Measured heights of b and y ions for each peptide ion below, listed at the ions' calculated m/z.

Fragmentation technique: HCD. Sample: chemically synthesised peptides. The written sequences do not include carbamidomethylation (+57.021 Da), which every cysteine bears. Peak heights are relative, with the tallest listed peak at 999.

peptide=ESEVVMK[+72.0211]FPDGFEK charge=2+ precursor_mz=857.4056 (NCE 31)
147.11	255	y1
217.08	281	b2
276.16	101	y2
346.12	599	b3
423.22	103	y3
445.19	361	b4
480.25	436	y4
544.26	117	b5
560.27	173	b9++
595.27	135	y5
635.31	62	y10++
646.30	8	b11++
692.33	976	y6
839.39	999	y7
1022.49	11	b8
1039.51	359	y8
1170.55	538	y9
1269.62	396	y10
1368.69	88	y11
1584.76	7	y13

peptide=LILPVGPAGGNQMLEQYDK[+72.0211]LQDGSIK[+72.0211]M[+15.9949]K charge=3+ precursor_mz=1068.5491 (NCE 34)
147.11	285	y1
227.18	999	b2
294.15	431	y2
340.26	274	b3
494.26	585	y3
593.40	105	b6
607.35	154	y4
751.40	388	y6
866.43	415	y7
994.49	406	y8
1107.57	305	y9
1117.64	115	b12
1248.68	218	b13
1422.71	149	y11

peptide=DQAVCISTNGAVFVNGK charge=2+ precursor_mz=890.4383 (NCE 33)
147.11	436	y1
204.13	123	y2
244.09	999	b2
315.13	952	b3
318.18	321	y3
417.25	160	y4
564.31	332	y5
1006.53	727	y10
1093.56	130	y11

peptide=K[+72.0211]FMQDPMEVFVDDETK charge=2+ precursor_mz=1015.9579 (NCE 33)
147.11	293	y1
248.16	240	y2
348.19	934	b2
479.23	769	b3
492.23	254	y4
607.26	220	y5
706.33	472	y6
853.39	670	y7
952.46	329	y8
1079.45	401	b8
1081.50	225	y9
1309.60	999	y11
1424.62	315	y12

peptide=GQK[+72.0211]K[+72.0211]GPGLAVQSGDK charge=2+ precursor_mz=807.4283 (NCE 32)
147.11	142	y1
186.09	216	b2
262.14	120	y2
386.20	779	b3
406.19	157	y4
534.25	135	y5
586.32	218	b4
633.32	134	y6
643.34	102	b5
704.36	64	y7
714.89	148	y13++
817.44	13	y8
874.46	133	y9
910.50	108	b8
971.52	556	y10
1028.54	999	y11
1228.65	428	y12
1428.77	57	y13

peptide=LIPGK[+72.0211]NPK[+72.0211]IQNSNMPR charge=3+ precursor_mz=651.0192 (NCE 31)
175.12	999	y1
227.18	469	b2
272.17	425	y2
291.19	15	b5++
302.65	19	y5++
403.21	155	y3
423.70	8	y7++
480.24	25	y8++
517.26	108	y4
581.37	61	b5
604.29	379	y5
628.82	98	y10++
674.39	22	b11++
685.85	117	y11++
695.41	64	b6
718.33	362	y6
846.39	779	y7
862.94	316	y14++
959.47	386	y8
1159.59	25	y9
1256.64	265	y10
1370.68	103	y11

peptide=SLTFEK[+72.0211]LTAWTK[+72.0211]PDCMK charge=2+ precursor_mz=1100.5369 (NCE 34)
147.11	822	y1
201.12	957	b2
278.15	372	y2
302.17	999	b3
532.29	272	b9++
578.28	587	b5
711.84	379	y11++